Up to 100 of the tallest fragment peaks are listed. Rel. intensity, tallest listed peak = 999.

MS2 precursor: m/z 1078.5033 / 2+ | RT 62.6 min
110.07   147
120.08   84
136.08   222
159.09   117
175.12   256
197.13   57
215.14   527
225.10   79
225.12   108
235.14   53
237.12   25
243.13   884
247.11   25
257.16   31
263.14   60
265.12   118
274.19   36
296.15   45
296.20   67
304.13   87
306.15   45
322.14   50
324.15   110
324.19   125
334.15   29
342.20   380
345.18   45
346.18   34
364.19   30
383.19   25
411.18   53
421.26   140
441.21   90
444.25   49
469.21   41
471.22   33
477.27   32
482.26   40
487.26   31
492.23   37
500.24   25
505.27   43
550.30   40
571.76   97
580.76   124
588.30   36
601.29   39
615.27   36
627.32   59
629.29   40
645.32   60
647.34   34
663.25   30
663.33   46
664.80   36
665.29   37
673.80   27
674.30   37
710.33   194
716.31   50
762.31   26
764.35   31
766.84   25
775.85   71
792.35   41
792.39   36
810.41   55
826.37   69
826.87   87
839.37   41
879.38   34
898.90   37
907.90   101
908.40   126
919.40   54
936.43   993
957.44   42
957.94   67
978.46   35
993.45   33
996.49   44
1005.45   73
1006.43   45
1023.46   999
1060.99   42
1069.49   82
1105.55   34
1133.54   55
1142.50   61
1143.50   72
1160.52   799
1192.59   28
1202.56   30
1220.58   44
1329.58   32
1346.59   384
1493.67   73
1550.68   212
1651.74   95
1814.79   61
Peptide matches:
* ELVYTGFWHSPEC(+57.02)EFVR	99%
PTMs: carbamidomethylation on C13
Calculated mass: 2154.9833 Da
Precursor error: +4.1 ppm
Intensity explained: 92%
Bonds covered: 15 of 16
Species: Homo sapiens
Measured neutral mass: 2154.992 Da
Peak labels: 1023.46 y8, 936.43 y7, 243.13 b2, 1160.52 y9, 215.14 a2, 1346.59 y10, 342.20 b3, 175.12 y1, 136.08 immonium Y, 1550.68 y12, 710.33 y5, 110.07 immonium H, 421.26 y3, 908.40 y14++ 13C, 324.19 b3-H2O, 580.76 y9++, 265.12 internal-YT, 159.09 immonium W, 324.15 internal-WH, 225.12 b2-H2O, 907.90 y14++, 571.76 y9-H2O++, 1651.74 y13, 826.87 y13++ 13C, 304.13 internal-YTG-H2O, 120.08 immonium F, 1069.49 parent-H2O++, 225.10 internal-HS, 1493.67 y11, 1005.45 y8-H2O, 1143.50 y9-NH3, 775.85 y12++, 826.37 y13++, 957.94 y15++ 13C, 1142.50 y9-H2O, 1814.79 y14, 645.32 b6-H2O, 263.14 internal-VY, 1133.54 b9, 810.41 b7, 919.40 y7-NH3, 235.14 internal-VY-CO, 411.18 internal-WHS, 322.14 internal-YTG, 663.33 b6, 296.15 internal-WH-CO, 306.15 internal-TGF, 1006.43 y8-NH3, 996.49 b8, 1220.58 b10, 505.27 b4, 957.44 y15++, 469.21 internal-YTGF, 839.37 y6, 550.30 y4, 665.29 y10-NH3++, 674.30 y10++ 13C, 898.90 y14-H2O++, 492.23 internal-TGFW, 588.30 b5-H2O, 274.19 y2, 664.80 y10-H2O++, 346.18 internal-VYT-H2O, 1105.55 a9, 471.22 internal-FWH, 1329.58 y10-NH3, 477.27 a4, 257.16 y2-NH3, 487.26 b4-H2O, 663.25 internal-PEC(+57.02)EF, 1202.56 b10-H2O, 364.19 internal-VYT, 334.15 internal-FW, 1192.59 a10, 673.80 y10++, 762.31 internal-PEC(+57.02)EFV, 247.11 internal-YT-H2O, 766.84 y12-H2O++, 237.12 internal-YT-CO

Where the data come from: The sample was taken from Homo sapiens. Experimental condition: clinical group: histologically normal; time: adult; material: kidney; extract: basic reversed-phase peptide fractionation; method: basic reversed-phase fractionation, LTQ Orbitrap Velos; fraction: 16. The fragments were produced by HCD.